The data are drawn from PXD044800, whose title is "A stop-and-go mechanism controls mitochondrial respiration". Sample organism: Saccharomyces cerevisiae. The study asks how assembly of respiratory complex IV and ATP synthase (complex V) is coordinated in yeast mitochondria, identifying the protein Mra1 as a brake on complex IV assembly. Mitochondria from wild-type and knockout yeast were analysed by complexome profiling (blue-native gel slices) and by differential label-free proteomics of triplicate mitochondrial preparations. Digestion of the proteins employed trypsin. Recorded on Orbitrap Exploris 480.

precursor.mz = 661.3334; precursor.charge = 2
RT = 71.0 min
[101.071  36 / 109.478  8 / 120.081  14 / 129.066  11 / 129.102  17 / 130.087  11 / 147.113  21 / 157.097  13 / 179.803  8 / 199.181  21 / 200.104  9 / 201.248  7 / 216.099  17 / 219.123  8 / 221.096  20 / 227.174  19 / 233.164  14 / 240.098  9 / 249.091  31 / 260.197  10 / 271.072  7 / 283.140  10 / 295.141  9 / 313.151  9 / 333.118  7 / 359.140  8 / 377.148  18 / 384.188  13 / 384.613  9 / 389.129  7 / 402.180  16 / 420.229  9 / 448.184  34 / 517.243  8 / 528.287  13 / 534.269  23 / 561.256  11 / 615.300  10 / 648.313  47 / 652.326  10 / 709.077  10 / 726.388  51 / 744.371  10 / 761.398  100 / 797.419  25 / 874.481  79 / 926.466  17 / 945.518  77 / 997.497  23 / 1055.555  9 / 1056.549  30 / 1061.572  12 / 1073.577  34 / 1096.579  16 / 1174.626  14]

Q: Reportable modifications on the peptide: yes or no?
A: Yes: oxidation on M1 and carbamidomethylation on C9.

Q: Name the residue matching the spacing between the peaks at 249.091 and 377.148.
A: Observed difference: 128.057. Matching residue: glutamine (Q). Residue mass: 128.059.

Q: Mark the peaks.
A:
147.11,y1 +K
260.20,y2 +L
420.23,y3 +C[Carbamidomethyl]
534.27,y4 +N
648.31,y5 +N
761.40,y6 +L
874.48,y7 +I
945.52,y8 +A
1073.58,y9 +Q
1174.63,y10 +T
249.09,b2 +M[Oxidation]T
377.15,b3 +Q
448.18,b4 +A
129.10,y1-H2O
130.09,y1-NH3
517.24,y4-NH3
744.37,y6-NH3
1056.55,y9-NH3
313.15,b3-CH4SO
359.14,b3-H2O
384.19,b4-CH4SO
221.10,a2
652.33,p-H2O²⁺
200.10,internal QA
101.07,immonium Q

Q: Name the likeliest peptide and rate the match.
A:
1. M[Oxidation]TQAILNNC[Carbamidomethyl]LK: 0.99
Further peaks fit a co-eluting peptide: LIVAEAPTANPAR (2+), giving b2 227.17, y5 528.29, y7 726.39, y9 926.47, y11 1096.58